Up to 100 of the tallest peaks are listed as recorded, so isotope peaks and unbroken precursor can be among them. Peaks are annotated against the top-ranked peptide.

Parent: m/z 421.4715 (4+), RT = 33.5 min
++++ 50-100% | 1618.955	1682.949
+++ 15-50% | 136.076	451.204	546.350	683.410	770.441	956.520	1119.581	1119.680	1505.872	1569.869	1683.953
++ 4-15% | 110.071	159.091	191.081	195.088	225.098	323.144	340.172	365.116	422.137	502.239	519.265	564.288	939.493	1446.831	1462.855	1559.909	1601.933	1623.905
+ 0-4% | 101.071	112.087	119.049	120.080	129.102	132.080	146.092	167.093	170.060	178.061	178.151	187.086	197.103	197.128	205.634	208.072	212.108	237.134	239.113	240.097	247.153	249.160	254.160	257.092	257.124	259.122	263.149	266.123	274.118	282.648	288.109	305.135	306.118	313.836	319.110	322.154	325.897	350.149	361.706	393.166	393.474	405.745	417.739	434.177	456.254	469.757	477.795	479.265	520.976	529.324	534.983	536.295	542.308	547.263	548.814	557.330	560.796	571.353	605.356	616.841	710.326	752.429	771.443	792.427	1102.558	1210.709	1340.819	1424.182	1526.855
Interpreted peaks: 546.350 y4; 683.410 y5; 770.441 y6; 956.520 y7; 1119.581 y8; 616.841 y9++; 195.088 b2; 323.144 b3; 451.204 b4; 564.288 b5; 282.648 b5++; 529.324 y4-NH3; 752.429 y6-H2O; 939.493 y7-NH3; 469.757 y7-H2O++; 1102.558 y8-NH3; 305.135 b3-H2O; 306.118 b3-NH3; 434.177 b4-NH3; 547.263 b5-NH3; 710.326 b6-NH3; 167.093 a2; 536.295 a5; 101.071 imm. Q; 110.071 imm. H; 112.087 imm. R-NH3; 120.080 imm. F; 136.076 imm. Y; 159.091 imm. W; 771.443 y6 13C
Best hit: GHQQLYWSHPRKF-[Amidated]
Conf.: 99%
Modified residues: amidation on the C-terminus
Chemical formula: C79H111N25O17
Mass error: -1.2 ppm
Backbone bonds with an ion: 8 of 12
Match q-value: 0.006
Protein match: Small ribosomal subunit protein uS14 (RPS29, P62273)
Location: 2-14
Organism: Homo sapiens
Neutral mass: 1681.857 Da
Order taken from the database: G1-H2, P10-F13

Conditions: This one is from Homo sapiens. Immunopeptidomics of the Jurkat T-cell leukemia line, in which HLA class I peptides were isolated after cell lysis with different detergents at concentrations above or below their critical micelle concentration. The data serve to test a computational pipeline that refines peptide-spectrum assignment using the HLA allele binding specificities of the cell line. Prep note: protease digestion skipped. The measurements were made on Orbitrap Fusion Lumos.